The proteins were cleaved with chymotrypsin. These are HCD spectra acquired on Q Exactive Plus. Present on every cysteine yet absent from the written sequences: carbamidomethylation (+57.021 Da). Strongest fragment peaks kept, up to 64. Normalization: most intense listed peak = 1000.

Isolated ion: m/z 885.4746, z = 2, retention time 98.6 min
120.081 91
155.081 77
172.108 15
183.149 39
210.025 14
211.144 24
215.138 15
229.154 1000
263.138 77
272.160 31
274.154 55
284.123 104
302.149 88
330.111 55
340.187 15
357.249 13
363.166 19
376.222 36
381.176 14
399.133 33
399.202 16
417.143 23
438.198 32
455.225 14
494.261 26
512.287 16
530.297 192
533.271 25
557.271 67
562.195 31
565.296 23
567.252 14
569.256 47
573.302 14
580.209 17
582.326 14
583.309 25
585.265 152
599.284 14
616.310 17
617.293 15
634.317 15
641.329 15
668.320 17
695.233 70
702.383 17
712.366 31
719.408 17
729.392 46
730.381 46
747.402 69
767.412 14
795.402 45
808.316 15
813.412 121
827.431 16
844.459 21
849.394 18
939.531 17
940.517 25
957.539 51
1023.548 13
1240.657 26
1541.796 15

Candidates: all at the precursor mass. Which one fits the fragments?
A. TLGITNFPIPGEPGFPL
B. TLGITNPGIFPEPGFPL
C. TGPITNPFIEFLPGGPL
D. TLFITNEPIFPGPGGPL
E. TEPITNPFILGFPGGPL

A, that is, TLGITNFPIPGEPGFPL.

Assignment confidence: very high, 99%
Fragment matches:
229.15,y2
376.22,y3
530.30,y5
813.41,y8
1023.55,y10
215.14,b2
272.16,b3
747.40,b7
844.46,b8
957.54,b9
1240.66,b12
1541.80,b15
211.14,y2-H2O
641.33,y6-H2O
795.40,y8-H2O
582.33,b6-H2O
583.31,b6-NH3
729.39,b7-H2O
730.38,b7-NH3
827.43,b8-NH3
939.53,b9-H2O
940.52,b9-NH3
719.41,a7
155.08,internal-PG
284.12,internal-PGE
302.15,internal-PGF
363.17,internal-TNF
381.18,internal-PGEP
399.20,internal-PGFP
438.20,internal-PGEPG
494.26,internal-PIPGE
585.27,internal-PGEPGF
120.08,F immonium